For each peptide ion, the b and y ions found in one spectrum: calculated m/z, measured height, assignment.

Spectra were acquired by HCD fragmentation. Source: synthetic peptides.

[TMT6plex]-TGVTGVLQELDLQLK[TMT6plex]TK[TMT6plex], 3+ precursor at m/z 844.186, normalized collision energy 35
BEGIN PEAKS
1787.104, 4 <y11>
1696.968, 2 <b14>
1674.020, 4 <y10>
1583.884, 4 <b13>
1545.962, 6 <y9>
1455.826, 5 <b12>
1416.919, 6 <y8>
1342.742, 30 <b11>
1303.835, 14 <y7>
1227.715, 5 <b10>
1114.631, 17 <b9>
1100.669, 8 <y16^2>
1078.141, 5 <b16^2>
1075.724, 16 <y5>
1072.159, 2 <y15^2>
1027.617, 15 <b15^2>
1022.625, 16 <y14^2>
985.588, 16 <b8>
972.101, 10 <y13^2>
947.665, 24 <y4>
943.590, 4 <y12^2>
894.056, 13 <y11^2>
857.529, 34 <b7>
837.514, 9 <y10^2>
834.581, 27 <y3>
773.484, 9 <y9^2>
744.445, 63 <b6>
708.963, 18 <y8^2>
652.421, 12 <y7^2>
645.377, 28 <b5>
594.908, 100 <y6^2>
588.355, 18 <b4>
538.366, 16 <y5^2>
487.308, 31 <b3>
477.323, 34 <y2>
474.336, 16 <y4^2>
417.794, 11 <y3^2>
388.239, 15 <b2>
376.276, 25 <y1>
331.218, 17 <b1>
END PEAKS

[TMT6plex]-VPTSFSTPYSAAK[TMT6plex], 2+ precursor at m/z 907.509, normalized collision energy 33
BEGIN PEAKS
1485.779, 17 <y12>
1287.678, 2 <y10>
1200.646, 2 <y9>
1053.578, 6 <y8>
966.546, 5 <y7>
949.519, 6 <b7>
865.498, 32 <y6>
848.472, 3 <b6>
768.445, 2 <y5>
761.440, 3 <b5>
743.393, 6 <y12^2>
614.371, 4 <b4>
605.382, 8 <y4>
527.339, 3 <b3>
518.350, 7 <y3>
447.313, 12 <y2>
426.291, 1 <b2>
376.276, 17 <y1>
329.239, 100 <b1>
END PEAKS

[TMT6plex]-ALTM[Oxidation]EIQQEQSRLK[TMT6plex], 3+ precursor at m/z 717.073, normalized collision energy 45
BEGIN PEAKS
1773.937, 4 <b13>
1487.838, 5 <y10>
1358.795, 9 <y9>
1245.711, 17 <y8>
1117.653, 14 <y7>
989.594, 11 <y6>
904.501, 2 <b6>
860.552, 10 <y5>
791.417, 11 <b5>
744.423, 5 <y10^2>
732.493, 6 <y4>
679.901, 11 <y9^2>
662.374, 7 <b4>
623.359, 6 <y8^2>
559.330, 4 <y7^2>
515.339, 37 <b3>
495.301, 3 <y6^2>
489.360, 31 <y2>
430.779, 12 <y5^2>
414.291, 44 <b2>
376.276, 52 <y1>
366.750, 3 <y4^2>
323.234, 3 <y3^2>
301.207, 100 <b1>
END PEAKS

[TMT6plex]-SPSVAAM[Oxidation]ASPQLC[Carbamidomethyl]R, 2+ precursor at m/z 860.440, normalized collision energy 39
BEGIN PEAKS
1403.677, 1 <y13>
1120.524, 1 <y10>
1047.534, 3 <b9>
960.502, 1 <b8>
889.465, 3 <b7>
831.414, 17 <y7>
760.377, 12 <y6>
742.430, 19 <b6>
673.345, 27 <y5>
600.355, 25 <b4>
501.287, 22 <b3>
448.234, 5 <y3>
414.255, 1 <b2>
335.150, 8 <y2>
317.202, 100 <b1>
175.119, 25 <y1>
END PEAKS

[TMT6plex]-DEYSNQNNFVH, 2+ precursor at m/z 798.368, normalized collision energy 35
BEGIN PEAKS
1440.659, 3 <b10>
1341.591, 8 <b9>
1194.522, 15 <b8>
1080.479, 9 <b7>
966.437, 14 <b6>
838.378, 16 <b5>
724.335, 16 <b4>
637.303, 25 <b3>
516.257, 1 <y4>
474.240, 17 <b2>
402.214, 3 <y3>
345.197, 12 <b1>
255.145, 17 <y2>
156.077, 100 <y1>
END PEAKS